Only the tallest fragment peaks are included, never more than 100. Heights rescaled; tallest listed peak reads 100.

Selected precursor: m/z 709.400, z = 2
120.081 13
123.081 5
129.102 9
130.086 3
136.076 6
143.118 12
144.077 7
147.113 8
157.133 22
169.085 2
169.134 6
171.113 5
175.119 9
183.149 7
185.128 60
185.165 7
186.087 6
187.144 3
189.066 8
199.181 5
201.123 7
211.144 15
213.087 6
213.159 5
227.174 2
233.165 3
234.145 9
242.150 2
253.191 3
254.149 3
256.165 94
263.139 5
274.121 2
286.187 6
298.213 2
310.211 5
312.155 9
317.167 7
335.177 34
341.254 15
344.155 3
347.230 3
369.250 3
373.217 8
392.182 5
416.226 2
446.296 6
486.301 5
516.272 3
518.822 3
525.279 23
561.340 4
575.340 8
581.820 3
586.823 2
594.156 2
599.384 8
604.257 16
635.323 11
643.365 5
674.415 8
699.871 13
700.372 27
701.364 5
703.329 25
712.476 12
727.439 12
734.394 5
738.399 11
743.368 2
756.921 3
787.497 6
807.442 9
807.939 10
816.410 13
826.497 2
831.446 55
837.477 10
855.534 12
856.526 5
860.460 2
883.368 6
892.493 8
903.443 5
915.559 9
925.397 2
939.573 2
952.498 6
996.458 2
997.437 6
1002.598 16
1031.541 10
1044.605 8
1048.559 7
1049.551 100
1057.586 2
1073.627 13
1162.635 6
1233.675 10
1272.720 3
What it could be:
1) LAALPN[Deamidated]VYEVISK [very strong]
Chemical formula: C66H108N14O20
Bonds covered: 11 of 12
Protein: DNA replication licensing factor MCM5 (MCM5, P33992)
Residues: 325-337
Organism: Homo sapiens
Precursor neutral mass: 1416.785 Da
Fragment assignments: y1 (147.113); y2 (234.145); y3 (347.230); y4 (446.296); y5 (575.340); y6 (738.399); y7 (837.477); y8 (952.498); y9 (1049.551); y9^2+ (525.279); y10 (1162.635); y10^2+ (581.820); y11 (1233.675); b2 (185.128); b3 (256.165); b4 (369.250); y1-H2O (129.102); y1-NH3 (130.086); y9-H2O (1031.541); y9-H2O^2+ (516.272); a2 (157.133); a4 (341.254); internal-PN[Deamidated]V (312.155); internal-VYE (392.182); internal-PN[Deamidated]VYE (604.257); internal-PN[Deamidated]VYEV (703.329); imm Y (136.076)

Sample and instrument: Sample: Homo sapiens. Experimental condition: run type: fraction series; strain: HEK293; material: cells; fraction: 11. The digesting enzyme was trypsin. Fragmentation: HCD.